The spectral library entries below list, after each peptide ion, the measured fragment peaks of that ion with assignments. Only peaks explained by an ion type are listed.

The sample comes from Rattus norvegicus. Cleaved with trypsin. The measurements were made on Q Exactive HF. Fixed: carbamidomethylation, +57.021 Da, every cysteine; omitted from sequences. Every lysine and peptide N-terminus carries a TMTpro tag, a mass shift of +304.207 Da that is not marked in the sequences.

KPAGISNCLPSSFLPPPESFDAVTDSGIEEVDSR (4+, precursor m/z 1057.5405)
120.081 7 immonium F
262.151 14 y2
421.208 5 internal-PPPE
734.332 6 y6
737.517 16 b1
904.437 7 y8
991.469 16 y9
1075.712 11 b5
1106.496 9 y10
1162.745 5 b6
1207.544 23 y11
1276.787 10 b7
1306.612 8 y12
1377.650 10 y13
1408.823 11 a8
1436.818 52 b8
1492.677 5 y14
1521.908 12 a9
1549.902 100 b9
1733.986 12 b11
1803.008 27 b12-H2O
1821.018 17 b12
1940.092 10 a13
1950.077 31 b13-H2O
1952.872 9 y18
1968.087 24 b13
2049.926 36 y19
2053.177 5 a14
2081.171 31 b14
2146.979 58 y20
ID confidence: near certain

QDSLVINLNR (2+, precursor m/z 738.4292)
175.119 8 y1
272.136 2 y2-NH3
305.215 4 intact tag
433.273 3 b1
499.263 2 y4-NH3
516.289 2 y4
548.301 5 b2
629.374 2 y5
635.332 3 b3
728.442 2 y6
748.417 8 b4
841.526 2 y7
847.485 10 b5
928.558 23 y8
960.570 4 b6
1043.586 6 y9
1074.612 3 b7
1475.849 100 p
ID confidence: near certain